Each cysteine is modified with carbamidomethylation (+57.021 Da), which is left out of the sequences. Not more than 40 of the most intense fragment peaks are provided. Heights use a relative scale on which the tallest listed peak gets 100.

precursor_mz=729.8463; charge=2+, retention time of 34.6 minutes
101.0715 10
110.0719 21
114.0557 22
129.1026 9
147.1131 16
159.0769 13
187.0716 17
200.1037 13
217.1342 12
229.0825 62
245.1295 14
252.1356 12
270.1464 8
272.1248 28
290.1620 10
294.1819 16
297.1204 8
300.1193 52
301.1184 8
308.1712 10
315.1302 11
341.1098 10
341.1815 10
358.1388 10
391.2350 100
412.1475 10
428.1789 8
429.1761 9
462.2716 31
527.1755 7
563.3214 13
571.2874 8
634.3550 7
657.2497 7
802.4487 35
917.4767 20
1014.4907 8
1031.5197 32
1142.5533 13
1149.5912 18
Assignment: [+42.0106]-ADAQNDAPATAPFK
Probability: 98%
Modified residues: acetylation on the N-terminus
Elemental formula: C63H95N17O23
Calculated monoisotopic mass: 1457.6787 Da
Precursor mass error: -0.4 ppm
Share of listed intensity explained: 86%
Backbone bonds with an ion: 12 of 13
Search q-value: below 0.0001
Order not shown by the fragments: A7-P8
Ion assignments:
101.0715 10 imm(Q)
110.0719 21 none
114.0557 22 b1+
129.1026 9 y1-H2O+
147.1131 16 y1+
159.0769 13 internal-DA-CO
187.0716 17 internal-DA
200.1037 13 internal-AQ
217.1342 12 internal-PF-CO
229.0825 62 b2+
245.1295 14 internal-PF
252.1356 12 internal-PAT-H2O
270.1464 8 internal-PAT
272.1248 28 a3+
290.1620 10 none
294.1819 16 y2+
297.1204 8 none
300.1193 52 b3+
301.1184 8 none
308.1712 10 none
315.1302 11 internal-DAQ
341.1098 10 none
341.1815 10 internal-APAT
358.1388 10 internal-QND
391.2350 100 y3+
412.1475 10 none
428.1789 8 b4+
429.1761 9 internal-DAQN
462.2716 31 y4+
527.1755 7 none
563.3214 13 y5+
571.2874 8 y11-H2O++
634.3550 7 y6+
657.2497 7 b6+
802.4487 35 y8+
917.4767 20 y9+
1014.4907 8 y10-NH3+
1031.5197 32 y10+
1142.5533 13 y11-NH3+
1149.5912 18 none

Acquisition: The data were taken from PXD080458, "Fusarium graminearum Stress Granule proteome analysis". Sample source (organism): Fusarium graminearum. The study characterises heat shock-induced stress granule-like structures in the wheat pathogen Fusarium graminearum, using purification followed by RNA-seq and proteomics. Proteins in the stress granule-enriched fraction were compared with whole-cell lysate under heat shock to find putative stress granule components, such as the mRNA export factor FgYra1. Conditions of this sample: extract: stress granule-enriched fraction. Digestion of the proteins employed trypsin. Source instrument: Q Exactive.